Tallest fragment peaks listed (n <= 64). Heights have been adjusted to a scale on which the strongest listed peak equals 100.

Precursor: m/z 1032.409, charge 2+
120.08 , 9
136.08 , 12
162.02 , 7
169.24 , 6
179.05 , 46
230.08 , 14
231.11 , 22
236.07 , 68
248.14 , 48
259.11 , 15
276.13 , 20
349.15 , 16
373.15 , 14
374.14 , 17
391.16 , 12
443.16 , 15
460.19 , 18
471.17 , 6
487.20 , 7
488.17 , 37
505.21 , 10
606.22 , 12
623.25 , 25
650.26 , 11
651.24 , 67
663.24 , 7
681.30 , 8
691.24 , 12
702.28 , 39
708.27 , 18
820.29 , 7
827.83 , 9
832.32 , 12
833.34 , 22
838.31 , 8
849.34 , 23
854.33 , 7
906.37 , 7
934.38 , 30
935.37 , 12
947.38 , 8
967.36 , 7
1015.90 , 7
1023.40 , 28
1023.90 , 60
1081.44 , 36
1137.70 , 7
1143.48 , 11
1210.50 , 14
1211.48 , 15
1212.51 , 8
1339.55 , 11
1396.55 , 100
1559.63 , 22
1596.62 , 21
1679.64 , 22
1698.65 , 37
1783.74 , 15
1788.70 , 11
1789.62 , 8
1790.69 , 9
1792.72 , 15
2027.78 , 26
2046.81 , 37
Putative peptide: QFDNYGEEFTMHDTIGC(cam), 0.99
PTMs: carbamidomethylation on C17
Protein: ATP-dependent RNA helicase DDX1 (DDX1, Q92499)
Residues: 178-194
Observed mass: 2062.803 Da
Specificity: one end was not made by the enzyme
Ions assigned: imm F = 120.08 | imm Y = 136.08 | y1 = 179.05 | DN internal = 230.08 | y2 = 236.07 | a2 = 248.14 | b2-NH3 = 259.11 | b2 = 276.13 | y3 = 349.15 | b3-H2O = 373.15 | b3-NH3 = 374.14 | b3 = 391.16 | b4-H2O = 487.20 | b4-NH3 = 488.17 | b4 = 505.21 | b5-H2O = 650.26 | b5-NH3 = 651.24 | y6 = 702.28 | b6-NH3 = 708.27 | y7 = 833.34 | b14-H2O++ = 849.34 | b7 = 854.33 | b15-NH3++ = 906.37 | y8 = 934.38 | precursor-H2O++ = 1023.40 | precursor-NH3++ = 1023.90 | y9 = 1081.44 | y10 = 1210.50 | y11 = 1339.55 | y12 = 1396.55 | y13 = 1559.63 | b13-H2O = 1596.62 | b14-NH3 = 1698.65 | y15 = 1788.70

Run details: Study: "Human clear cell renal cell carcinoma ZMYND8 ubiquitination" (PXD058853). Material from Homo sapiens was analysed. The study asks how the ubiquitin ligase adaptor SPOP modifies ZMYND8 in clear cell renal cell carcinoma and drives mTOR inhibitor resistance. For this dataset, tagged ZMYND8 was co-expressed with ubiquitin and SPOP in 293T cells and immunopurified (anti-HA or anti-Flag) to map ubiquitination sites. Recorded for this sample: strain: HEK293T; material: cell lysate immunoprecipitate; genotype: overexpression of tagged ZMYND8, ubiquitin and SPOP. Protein cleavage by trypsin. Run on LTQ Orbitrap Elite. Peaks come from MaxQuant's processed lists, in which most multiply charged fragments are given as 1+.